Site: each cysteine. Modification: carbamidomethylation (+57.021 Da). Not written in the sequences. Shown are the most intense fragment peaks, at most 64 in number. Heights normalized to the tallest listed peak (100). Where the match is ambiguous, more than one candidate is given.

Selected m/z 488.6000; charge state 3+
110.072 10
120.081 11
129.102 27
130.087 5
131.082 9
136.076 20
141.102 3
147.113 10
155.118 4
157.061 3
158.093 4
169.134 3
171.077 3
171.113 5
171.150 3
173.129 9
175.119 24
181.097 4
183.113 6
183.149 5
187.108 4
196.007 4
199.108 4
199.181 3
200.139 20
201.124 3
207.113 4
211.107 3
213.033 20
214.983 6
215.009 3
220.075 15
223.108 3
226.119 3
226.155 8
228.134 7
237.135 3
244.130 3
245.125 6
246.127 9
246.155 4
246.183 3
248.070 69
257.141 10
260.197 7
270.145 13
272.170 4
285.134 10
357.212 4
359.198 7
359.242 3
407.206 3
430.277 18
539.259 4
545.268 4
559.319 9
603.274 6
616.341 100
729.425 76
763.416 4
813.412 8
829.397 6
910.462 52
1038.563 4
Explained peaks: 175.119 = y1+ +R, 272.170 = y2+ +P, 603.274 = y5+ +EDS, 813.412 = y7+ +PI, 407.206 = y7++, 910.462 = y8+ +P, 1038.563 = y9+ +K, 228.134 = b2+ +NL, 158.093 = y1-NH3+, 211.107 = b2-NH3+, 200.139 = a2+
Suggested sequence: NLTPKPPIEDSPR (confidence 99%)
Modified residues: none; Molecular formula: C64H106N18O21; Monoisotopic mass: 1462.7780 Da; Backbone bonds with an ion: 7 of 12; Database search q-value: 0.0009; Observed mass: 1462.778 Da; Order taken from the database: N1-L2, T3-P4, P7-I8, E9-S11

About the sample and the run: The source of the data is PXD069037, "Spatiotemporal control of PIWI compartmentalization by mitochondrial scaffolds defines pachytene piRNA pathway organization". Derived from Mus musculus. Sample details: material: testis; genotype: wild type; time: adult; extract: immunoprecipitate. The enzyme used for digestion was trypsin. Mass spectrometer: Q Exactive. Fragments with a clear isotope pattern were recalculated as singly charged ions.